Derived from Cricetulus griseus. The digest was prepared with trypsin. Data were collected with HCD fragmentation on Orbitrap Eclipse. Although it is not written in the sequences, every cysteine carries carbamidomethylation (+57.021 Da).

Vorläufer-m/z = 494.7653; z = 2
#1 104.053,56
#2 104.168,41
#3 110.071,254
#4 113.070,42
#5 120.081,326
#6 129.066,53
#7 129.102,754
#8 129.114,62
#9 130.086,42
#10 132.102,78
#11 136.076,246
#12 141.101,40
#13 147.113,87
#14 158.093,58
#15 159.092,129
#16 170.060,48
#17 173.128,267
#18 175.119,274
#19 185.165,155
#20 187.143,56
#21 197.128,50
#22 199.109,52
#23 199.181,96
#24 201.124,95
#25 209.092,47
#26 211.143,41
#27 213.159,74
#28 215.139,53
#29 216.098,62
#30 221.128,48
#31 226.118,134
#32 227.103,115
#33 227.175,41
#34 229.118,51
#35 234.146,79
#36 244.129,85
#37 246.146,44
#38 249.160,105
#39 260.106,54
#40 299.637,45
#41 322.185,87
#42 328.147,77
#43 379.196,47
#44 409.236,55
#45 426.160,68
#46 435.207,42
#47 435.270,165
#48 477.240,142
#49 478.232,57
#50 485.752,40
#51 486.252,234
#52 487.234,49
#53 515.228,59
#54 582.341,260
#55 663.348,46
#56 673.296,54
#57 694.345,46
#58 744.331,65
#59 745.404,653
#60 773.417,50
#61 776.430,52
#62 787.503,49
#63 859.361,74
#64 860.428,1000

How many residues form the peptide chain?
Number of residues: 7.

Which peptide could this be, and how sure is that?
KDYFLFR
Confidence: 99%

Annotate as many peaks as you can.
120.081  F immonium
129.114  R immonium
136.076  Y immonium
158.093  y1-NH3+
175.119  y1+
226.118  b2-H2O+
227.103  b2-NH3+
244.129  b2+
322.185  y2+
379.196  a3+
435.270  y3+
485.752  parent-H2O++
486.252  parent-NH3++
582.341  y4+
745.404  y5+
860.428  y6+

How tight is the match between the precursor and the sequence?
Calculated m/z: 494.7662; error: -1.8 ppm.